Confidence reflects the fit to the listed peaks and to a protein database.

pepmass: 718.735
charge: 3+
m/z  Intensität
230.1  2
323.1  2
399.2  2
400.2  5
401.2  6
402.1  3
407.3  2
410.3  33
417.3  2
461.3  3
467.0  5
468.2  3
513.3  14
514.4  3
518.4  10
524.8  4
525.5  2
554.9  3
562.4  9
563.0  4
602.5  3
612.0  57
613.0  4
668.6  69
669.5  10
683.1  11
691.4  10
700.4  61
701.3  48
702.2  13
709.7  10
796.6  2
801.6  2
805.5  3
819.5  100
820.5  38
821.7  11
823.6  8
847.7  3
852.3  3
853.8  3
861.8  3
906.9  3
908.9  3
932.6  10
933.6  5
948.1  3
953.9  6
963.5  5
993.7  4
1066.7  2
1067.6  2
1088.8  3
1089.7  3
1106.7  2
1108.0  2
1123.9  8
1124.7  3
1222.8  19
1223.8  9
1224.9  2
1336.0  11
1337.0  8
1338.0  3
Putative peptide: TQLGLPELTLGVIPGFGGTQR (99%)
PTMs: none; Chemical formula: C97H160N26O29; Bond coverage: 10 of 20; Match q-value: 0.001; Measured neutral mass: 2153.183 Da; Stretches of unproven order: T1-Q2, P6-L10, P14-F16, G18-R21
What each peak is: 230.1 is b2; 400.2 is b4; 410.3 is y8++; 461.3 is y4; 467.0 is y9++; 513.3 is b5; 514.4 is b5 isotope; 518.4 is y5; 562.4 is b11++; 612.0 is b12++; 668.6 is b13++; 801.6 is y8-H2O; 819.5 is y8; 820.5 is y8 isotope; 847.7 is b17++; 906.9 is y18++; 932.6 is y9; 933.6 is y9 isotope; 963.5 is y19++; 1066.7 is b10; 1088.8 is y11; 1106.7 is b11-NH3; 1123.9 is b11; 1124.7 is b11 isotope; 1222.8 is b12; 1223.8 is b12 isotope; 1336.0 is b13; 1337.0 is b13 isotope

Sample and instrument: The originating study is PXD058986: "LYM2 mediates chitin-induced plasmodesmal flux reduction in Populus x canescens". Organism: Populus tremula x Populus alba. Recorded for this sample: strain: INRA 717-1B4; material: leaf; extract: chitin bead affinity pull-down, SDS-PAGE gel slice in-gel tryptic digest. The peptides result from digestion with trypsin. The spectra were recorded on LTQ Orbitrap Velos. Fragments were measured at unit resolution, so match them within 0.5 m/z.